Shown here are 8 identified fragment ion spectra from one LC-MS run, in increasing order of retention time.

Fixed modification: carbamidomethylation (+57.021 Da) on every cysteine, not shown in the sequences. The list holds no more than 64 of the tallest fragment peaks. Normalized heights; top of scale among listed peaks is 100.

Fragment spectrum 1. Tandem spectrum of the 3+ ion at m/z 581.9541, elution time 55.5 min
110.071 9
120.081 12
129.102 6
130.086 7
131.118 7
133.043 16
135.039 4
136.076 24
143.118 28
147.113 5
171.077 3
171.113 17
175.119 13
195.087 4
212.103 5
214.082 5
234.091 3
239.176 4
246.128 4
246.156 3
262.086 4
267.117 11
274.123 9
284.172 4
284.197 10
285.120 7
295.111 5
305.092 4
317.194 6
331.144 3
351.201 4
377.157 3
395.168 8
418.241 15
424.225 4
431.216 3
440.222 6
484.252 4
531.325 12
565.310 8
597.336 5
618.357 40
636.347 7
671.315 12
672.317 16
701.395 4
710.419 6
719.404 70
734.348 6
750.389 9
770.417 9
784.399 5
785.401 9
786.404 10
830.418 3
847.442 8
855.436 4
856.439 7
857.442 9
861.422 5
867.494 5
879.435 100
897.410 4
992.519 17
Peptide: EHQPLEYPNAGSVFR
Posterior probability: 99%
Theoretical neutral mass: 1742.8376 Da
Matched intensity: 17%
Bonds covered: 7 of 14
From protein: UDP-N-acetylenolpyruvoylglucosamine reductase (murB, A0A857DIM5)
Neutral mass: 1742.840 Da
Explained peaks: {"y1": 175.119, "y5": 565.310, "y6": 636.347, "y7": 750.389, "y8": 847.442, "y8++": 424.225, "b3": 395.168, "b6": 734.348, "b7": 897.410, "y8-NH3": 830.418, "b3-H2O": 377.157, "Imm-H": 110.071, "Imm-F": 120.081, "Imm-Y": 136.076}
Looks chimeric with: GLICTSLTAAR/2 at m/z 581.82, with b2 171.113, y2 246.156, b3 284.197, y3 317.194, y4 418.241, y5 531.325, y6 618.357, y7 719.404, y8 879.435, y9 992.519

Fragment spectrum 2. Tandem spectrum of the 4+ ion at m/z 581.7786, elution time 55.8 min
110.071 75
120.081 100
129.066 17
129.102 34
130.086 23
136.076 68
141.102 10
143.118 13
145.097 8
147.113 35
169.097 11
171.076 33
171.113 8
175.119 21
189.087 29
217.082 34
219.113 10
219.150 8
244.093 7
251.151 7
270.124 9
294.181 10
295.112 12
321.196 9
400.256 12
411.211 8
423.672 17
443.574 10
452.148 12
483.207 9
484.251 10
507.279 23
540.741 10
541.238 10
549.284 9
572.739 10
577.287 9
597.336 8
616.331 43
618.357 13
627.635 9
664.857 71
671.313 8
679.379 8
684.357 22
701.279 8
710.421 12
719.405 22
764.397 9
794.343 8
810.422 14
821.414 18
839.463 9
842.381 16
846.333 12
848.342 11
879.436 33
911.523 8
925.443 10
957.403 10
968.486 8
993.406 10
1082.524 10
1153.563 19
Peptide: TDAGVHAENYIANFHTTSTFK
Posterior probability: 90%
Theoretical neutral mass: 2323.0869 Da
Matched intensity: 46%
Bonds covered: 9 of 20
From protein: tRNA pseudouridine synthase A (truA, A0A857DMH0)
Neutral mass: 2323.085 Da
Explained peaks: {"y1": 147.113, "y2": 294.181, "y6": 684.357, "y7": 821.414, "y7++": 411.211, "y8": 968.486, "y9": 1082.524, "y10": 1153.563, "y10++": 577.287, "y16+++": 627.635, "b2": 217.082, "y1-H2O": 129.102, "y1-NH3": 130.086, "a2": 189.087, "internal AG": 129.066, "internal EN": 244.093, "Imm-H": 110.071, "Imm-F": 120.081, "Imm-Y": 136.076}

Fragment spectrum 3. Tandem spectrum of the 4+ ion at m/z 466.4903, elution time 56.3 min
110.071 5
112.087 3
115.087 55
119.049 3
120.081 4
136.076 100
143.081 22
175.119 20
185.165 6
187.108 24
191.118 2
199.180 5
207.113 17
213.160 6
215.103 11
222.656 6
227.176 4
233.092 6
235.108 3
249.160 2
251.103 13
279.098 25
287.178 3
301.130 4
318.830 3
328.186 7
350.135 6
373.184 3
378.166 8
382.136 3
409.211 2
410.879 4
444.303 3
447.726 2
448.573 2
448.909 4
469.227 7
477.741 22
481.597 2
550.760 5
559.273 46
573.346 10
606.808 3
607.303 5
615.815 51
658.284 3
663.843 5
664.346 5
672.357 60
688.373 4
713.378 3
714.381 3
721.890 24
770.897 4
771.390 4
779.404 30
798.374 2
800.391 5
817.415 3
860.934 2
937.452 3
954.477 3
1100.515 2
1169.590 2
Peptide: AAYDVLLYHEDEIRR
Posterior probability: 99%
Theoretical neutral mass: 1861.9323 Da
Matched intensity: 95%
Bonds covered: 12 of 14
From protein: 3-isopropylmalate dehydrogenase (leuB, A0A857DKW9)
Neutral mass: 1861.932 Da
Explained peaks: {"y1": 175.119, "y3": 444.303, "y3++": 222.656, "y4": 573.346, "y4++": 287.178, "y5": 688.373, "y6": 817.415, "y6++": 409.211, "y7": 954.477, "y7++": 477.741, "y7+++": 318.830, "y8++": 559.273, "y8+++": 373.184, "y9++": 615.815, "y9+++": 410.879, "y10++": 672.357, "y10+++": 448.573, "y11++": 721.890, "y11+++": 481.597, "y12++": 779.404, "y13++": 860.934, "b2": 143.081, "y6-NH3": 800.391, "y7-NH3": 937.452, "y7-NH3++": 469.227, "y8-NH3": 1100.515, "y8-NH3++": 550.760, "y9-H2O++": 606.808, "y9-NH3++": 607.303, "y10-NH3++": 663.843, "y11-NH3++": 713.378, "y12-NH3++": 770.897, "a2": 115.087, "internal VL-CO": 185.165, "internal DV-CO": 187.108, "internal LL-CO": 199.180, "internal AY-CO": 207.113, "internal VL": 213.160, "internal DV": 215.103, "internal LL": 227.176, "internal AY": 235.108, "internal YD-CO": 251.103, "internal YD": 279.098, "internal YH": 301.130, "internal DVL": 328.186, "internal AYD": 350.135, "internal YDV": 378.166, "internal HED": 382.136, "Imm-H": 110.071, "Imm-R-NH3": 112.087, "Imm-Y": 136.076, "y10+++ 13C": 448.909, "y10-NH3++ 13C": 664.346}

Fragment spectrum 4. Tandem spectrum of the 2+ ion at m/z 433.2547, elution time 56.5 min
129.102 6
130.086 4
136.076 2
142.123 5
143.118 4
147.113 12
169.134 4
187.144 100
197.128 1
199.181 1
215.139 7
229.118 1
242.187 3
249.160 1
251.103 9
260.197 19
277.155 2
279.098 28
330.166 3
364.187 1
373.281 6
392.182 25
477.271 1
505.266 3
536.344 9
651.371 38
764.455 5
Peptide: TIDYLLK
Posterior probability: 99%
Theoretical neutral mass: 864.4957 Da
Matched intensity: 95%
Bonds covered: 6 of 6
Neutral mass: 864.495 Da
Explained peaks: {"y1": 147.113, "y2": 260.197, "y3": 373.281, "y4": 536.344, "y5": 651.371, "y6": 764.455, "b2": 215.139, "b3": 330.166, "y1-H2O": 129.102, "y1-NH3": 130.086, "y2-H2O": 242.187, "b2-H2O": 197.128, "a2": 187.144, "internal ID": 229.118, "internal YL-CO": 249.160, "internal DY-CO": 251.103, "internal YL": 277.155, "internal DY": 279.098, "internal IDY": 392.182, "internal IDYL": 505.266, "Imm-Y": 136.076}

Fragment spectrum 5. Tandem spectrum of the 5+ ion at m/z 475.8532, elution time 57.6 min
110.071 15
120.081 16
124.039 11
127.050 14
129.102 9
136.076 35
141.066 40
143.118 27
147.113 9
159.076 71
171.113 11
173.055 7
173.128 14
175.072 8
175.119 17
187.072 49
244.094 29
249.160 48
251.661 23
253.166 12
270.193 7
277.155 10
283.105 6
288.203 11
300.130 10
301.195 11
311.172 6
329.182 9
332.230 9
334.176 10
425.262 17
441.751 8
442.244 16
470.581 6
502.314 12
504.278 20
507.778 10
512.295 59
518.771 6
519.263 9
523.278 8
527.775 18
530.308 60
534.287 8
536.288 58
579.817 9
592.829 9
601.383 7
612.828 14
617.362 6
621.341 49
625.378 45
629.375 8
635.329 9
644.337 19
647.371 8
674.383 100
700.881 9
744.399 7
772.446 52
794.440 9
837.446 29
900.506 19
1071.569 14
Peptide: IRPYVGDSSLEINHFLSDGKK
Posterior probability: 99%
Theoretical neutral mass: 2374.2281 Da
Matched intensity: 28%
Bonds covered: 14 of 20
From protein: Adenylosuccinate synthetase (purA, A0A857DMI8)
Neutral mass: 2374.230 Da
Explained peaks: {"y1": 147.113, "y3": 332.230, "y5": 534.287, "y6": 647.371, "y7": 794.440, "y8+++": 311.172, "y9++": 523.278, "y10++": 579.817, "y11++": 644.337, "y12++": 700.881, "y13++": 744.399, "b2": 270.193, "b4": 530.308, "b5": 629.375, "y1-H2O": 129.102, "y11-H2O++": 635.329, "b2-NH3": 253.166, "b3-H2O++": 175.119, "b4-H2O": 512.295, "a4": 502.314, "a5": 601.383, "Imm-H": 110.071, "Imm-F": 120.081, "Imm-Y": 136.076}
Looks chimeric with: GEGLGNQFLSHIR/3 at m/z 476.59, with b2 187.072, b3 244.094, y2 288.203, y3 425.262, y5 625.378, y6 772.446, y7 900.506, y9 1071.569

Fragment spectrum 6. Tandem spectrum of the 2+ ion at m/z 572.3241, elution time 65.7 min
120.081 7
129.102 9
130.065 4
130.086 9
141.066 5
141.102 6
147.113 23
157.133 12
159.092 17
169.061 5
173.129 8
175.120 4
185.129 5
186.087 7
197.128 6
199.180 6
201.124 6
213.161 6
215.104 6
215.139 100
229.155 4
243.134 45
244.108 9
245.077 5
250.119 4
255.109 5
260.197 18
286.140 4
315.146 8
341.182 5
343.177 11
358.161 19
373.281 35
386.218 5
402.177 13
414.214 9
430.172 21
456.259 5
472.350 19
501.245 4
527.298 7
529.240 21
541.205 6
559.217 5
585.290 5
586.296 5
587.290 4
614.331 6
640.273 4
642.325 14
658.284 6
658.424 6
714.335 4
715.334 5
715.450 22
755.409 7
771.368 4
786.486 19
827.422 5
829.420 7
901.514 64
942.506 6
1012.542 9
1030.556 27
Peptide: LEDAGWVLLK
Posterior probability: 99%
Theoretical neutral mass: 1142.6336 Da
Matched intensity: 68%
Bonds covered: 9 of 9
From protein: Ribosomal protein L11 methyltransferase (prmA, A0A857DGT3)
Neutral mass: 1142.634 Da
Explained peaks: {"y1": 147.113, "y2": 260.197, "y3": 373.281, "y4": 472.350, "y5": 658.424, "y6": 715.450, "y7": 786.486, "y8": 901.514, "y9": 1030.556, "b2": 243.134, "b3": 358.161, "b7": 771.368, "y1-H2O": 129.102, "y1-NH3": 130.086, "y9-H2O": 1012.542, "a2": 215.139, "internal VL": 213.161, "internal GW": 244.108, "internal ED": 245.077, "internal AGW": 315.146, "internal GWV": 343.177, "internal AGWV": 414.214, "internal DAGW": 430.172, "internal GWVL": 456.259, "Imm-W": 159.092}

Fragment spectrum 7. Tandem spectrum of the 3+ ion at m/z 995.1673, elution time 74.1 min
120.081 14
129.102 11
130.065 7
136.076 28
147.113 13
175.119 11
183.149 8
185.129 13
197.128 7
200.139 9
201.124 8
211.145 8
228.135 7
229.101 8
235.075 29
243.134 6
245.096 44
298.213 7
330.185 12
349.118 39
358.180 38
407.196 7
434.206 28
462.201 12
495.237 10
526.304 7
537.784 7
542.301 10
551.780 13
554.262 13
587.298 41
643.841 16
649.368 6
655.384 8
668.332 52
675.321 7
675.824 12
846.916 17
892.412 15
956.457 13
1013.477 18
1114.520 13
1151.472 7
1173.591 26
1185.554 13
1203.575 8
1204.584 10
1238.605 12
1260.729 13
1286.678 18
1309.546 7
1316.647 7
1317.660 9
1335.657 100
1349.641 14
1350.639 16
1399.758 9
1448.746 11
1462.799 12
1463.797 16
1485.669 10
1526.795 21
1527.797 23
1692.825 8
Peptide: TNIREDYPLALIVGNEATGPSAFFMEK
Posterior probability: 99%
Theoretical neutral mass: 2982.4797 Da
Matched intensity: 30%
Bonds covered: 14 of 26
From protein: RNA methyltransferase (GQ588_01885, A0A857DGY5)
Neutral mass: 2982.480 Da
Explained peaks: {"y1": 147.113, "y3": 407.196, "y4": 554.262, "y8": 956.457, "y9": 1013.477, "y10": 1114.520, "y11": 1185.554, "y14": 1485.669, "b7": 892.412, "b8++": 495.237, "b9++": 551.780, "b10": 1173.591, "b10++": 587.298, "b11": 1286.678, "b11++": 643.841, "b12": 1399.758, "y1-H2O": 129.102, "internal LAL": 298.213, "Imm-F": 120.081, "Imm-Y": 136.076}

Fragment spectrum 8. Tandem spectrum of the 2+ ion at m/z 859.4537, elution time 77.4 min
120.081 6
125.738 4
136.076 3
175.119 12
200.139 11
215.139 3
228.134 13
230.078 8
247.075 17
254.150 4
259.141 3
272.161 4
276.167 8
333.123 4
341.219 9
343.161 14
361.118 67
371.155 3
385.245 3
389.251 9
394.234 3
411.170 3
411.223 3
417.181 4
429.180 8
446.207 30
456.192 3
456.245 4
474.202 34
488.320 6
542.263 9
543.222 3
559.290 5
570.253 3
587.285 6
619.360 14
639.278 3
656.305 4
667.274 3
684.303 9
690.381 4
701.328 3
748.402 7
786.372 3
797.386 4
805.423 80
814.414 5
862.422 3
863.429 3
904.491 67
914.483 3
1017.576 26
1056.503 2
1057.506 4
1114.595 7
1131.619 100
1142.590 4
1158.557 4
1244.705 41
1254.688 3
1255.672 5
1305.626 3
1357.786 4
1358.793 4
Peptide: MDNLINLVGEMVITR
Posterior probability: 99%
Theoretical neutral mass: 1716.8903 Da
Matched intensity: 85%
Bonds covered: 13 of 14
From protein: Chemotaxis protein CheA (GQ588_11660, A0A857DPU8)
Neutral mass: 1716.893 Da
Explained peaks: {"y1": 175.119, "y2": 276.167, "y3": 389.251, "y4": 488.320, "y5": 619.360, "y6": 748.402, "y7": 805.423, "y8": 904.491, "y9": 1017.576, "y10": 1131.619, "y11": 1244.705, "y12": 1357.786, "b2": 247.075, "b3": 361.118, "b4": 474.202, "b5": 587.285, "b6": 701.328, "b7": 814.414, "y2-NH3": 259.141, "y10-NH3": 1114.595, "b4-H2O": 456.192, "b6-NH3": 684.303, "b7-NH3": 797.386, "a3": 333.123, "a4": 446.207, "a5": 559.290, "internal NL-CO": 200.139, "internal IT": 215.139, "internal NL": 228.134, "internal DN": 230.078, "internal NLI": 341.219, "internal DNL": 343.161, "internal VGEM": 417.181, "internal DNLI": 456.245, "y12 13C": 1358.793}

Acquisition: Source species: Dehalobacter restrictus. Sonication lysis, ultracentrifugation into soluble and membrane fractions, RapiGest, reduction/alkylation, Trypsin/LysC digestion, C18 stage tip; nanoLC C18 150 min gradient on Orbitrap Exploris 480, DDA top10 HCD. Digested with trypsin. The instrument was Orbitrap Exploris 480, and the fragmentation method was HCD.